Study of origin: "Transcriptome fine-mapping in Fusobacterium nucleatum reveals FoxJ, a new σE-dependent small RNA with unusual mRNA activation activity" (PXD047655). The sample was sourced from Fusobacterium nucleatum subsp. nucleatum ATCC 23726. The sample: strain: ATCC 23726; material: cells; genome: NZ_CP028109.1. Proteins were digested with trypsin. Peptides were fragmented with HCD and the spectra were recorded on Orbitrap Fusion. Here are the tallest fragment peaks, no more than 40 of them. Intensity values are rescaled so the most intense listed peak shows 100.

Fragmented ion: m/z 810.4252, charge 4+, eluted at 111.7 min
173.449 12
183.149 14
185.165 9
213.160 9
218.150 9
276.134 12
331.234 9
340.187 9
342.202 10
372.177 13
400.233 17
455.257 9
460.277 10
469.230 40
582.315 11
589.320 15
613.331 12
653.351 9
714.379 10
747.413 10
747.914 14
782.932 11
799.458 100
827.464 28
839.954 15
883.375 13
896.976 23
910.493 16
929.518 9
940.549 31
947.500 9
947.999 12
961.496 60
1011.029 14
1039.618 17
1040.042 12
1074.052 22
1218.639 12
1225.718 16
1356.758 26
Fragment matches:
mz,ion
185.165,a2
213.160,b2
218.150,y2
276.134,int(FQ)
331.234,y3
340.187,int(PIE)
372.177,int(IEE)
400.233,y7^2
455.257,y8-H2O^2
460.277,y4
469.230,int(PIEE)
582.315,int(PIEEI)
589.320,y5
613.331,b5
653.351,int(PIEEIA)
714.379,b6
747.413,b13^2
747.914,b13^2 M+1
782.932,b14^2
799.458,y7
827.464,b7
839.954,b15^2
896.976,b16^2
910.493,y8-NH3
940.549,b8
961.496,b17^2
1011.029,b18^2
1039.618,b9
1074.052,b20-H2O^2
1218.639,y11
1225.718,b11
1356.758,b12
Likeliest peptide: VLREDTILVSVMHANNEVGSFQPIEEIAK
Confidence: very high, 99%
Competing matches: n/a
From protein: Cysteine desulfurase (nifS, D5RE20)
Location: 135-163
Species: Fusobacterium nucleatum
Measured neutral mass: 3237.672 Da
Stretches of unproven order: V1-L2, R3-D5, S10-V11, G19-Q22, P23-I24, A28-K29